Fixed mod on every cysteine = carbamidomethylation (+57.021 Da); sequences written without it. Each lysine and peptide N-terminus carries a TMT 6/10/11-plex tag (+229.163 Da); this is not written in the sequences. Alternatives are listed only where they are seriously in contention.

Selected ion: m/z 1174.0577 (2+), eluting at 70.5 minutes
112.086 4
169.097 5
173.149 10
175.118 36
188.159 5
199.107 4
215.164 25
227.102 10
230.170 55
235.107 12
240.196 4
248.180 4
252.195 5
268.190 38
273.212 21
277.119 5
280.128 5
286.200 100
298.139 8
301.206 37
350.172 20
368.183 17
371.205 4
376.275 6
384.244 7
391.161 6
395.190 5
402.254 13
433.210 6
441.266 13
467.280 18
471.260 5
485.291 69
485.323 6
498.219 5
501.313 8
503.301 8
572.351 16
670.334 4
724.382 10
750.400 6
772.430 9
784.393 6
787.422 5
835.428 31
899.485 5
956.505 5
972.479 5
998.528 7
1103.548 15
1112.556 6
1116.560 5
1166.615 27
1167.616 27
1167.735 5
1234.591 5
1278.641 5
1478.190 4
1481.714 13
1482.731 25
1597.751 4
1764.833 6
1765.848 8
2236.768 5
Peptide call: ATT(+79.97)PADGEEPAPEAEALAAAR, 99%
Mods: phosphorylation on T3 | Theoretical neutral mass: 2346.0943 Da | Mass error: +2.8 ppm | Intensity explained: 44% | Cleavages seen: 10 of 20 | From protein: EKC/KEOPS complex subunit TP53RK (TP53RK, Q96S44) | Location: 6-26 | Measured neutral mass: 2346.101 Da | Stretches of unproven order: P4-D6, G7-E9, P10-A11, P12-E13, A14-E15, L17-A20
Annotation:
112.086 4 immonium R-NH3
169.097 5 unknown
173.149 10 unknown
175.118 36 y1
188.159 5 unknown
199.107 4 unknown
215.164 25 unknown
227.102 10 unknown
230.170 55 intact tag
235.107 12 unknown
240.196 4 unknown
248.180 4 unknown
252.195 5 unknown
268.190 38 unknown
273.212 21 a1
277.119 5 unknown
280.128 5 int(EPA-H2O)
286.200 100 unknown
298.139 8 int(EPA)
301.206 37 b1
350.172 20 unknown
368.183 17 unknown
371.205 4 y4-NH3
376.275 6 unknown
384.244 7 b2-H2O
391.161 6 unknown
395.190 5 int(EPAP)
402.254 13 b2
433.210 6 unknown
441.266 13 unknown
467.280 18 unknown
471.260 5 unknown
485.291 69 b3-H3PO4
485.323 6 unknown
498.219 5 int(PEAEA)
501.313 8 y5
503.301 8 unknown
572.351 16 y6
670.334 4 unknown
724.382 10 unknown
750.400 6 unknown
772.430 9 y8
784.393 6 unknown
787.422 5 unknown
835.428 31 unknown
899.485 5 unknown
956.505 5 unknown
972.479 5 unknown
998.528 7 y10
1103.548 15 unknown
1112.556 6 unknown
1116.560 5 unknown
1166.615 27 y12
1167.616 27 y12 isotope
1167.735 5 unknown
1234.591 5 unknown
1278.641 5 unknown
1478.190 4 unknown
1481.714 13 y15
1482.731 25 unknown
1597.751 4 unknown
1764.833 6 y18
1765.848 8 y18 isotope
2236.768 5 unknown

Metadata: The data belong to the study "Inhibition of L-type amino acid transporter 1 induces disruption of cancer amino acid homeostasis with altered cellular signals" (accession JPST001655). organism=Homo sapiens. The sample: material: biliary tract cancer cells; strain: KKU-100; time: 15 min; extract: Fe(III)-IMAC phosphopeptide enrichment. Proteins were digested with trypsin. Measurements were performed with Q Exactive as the instrument.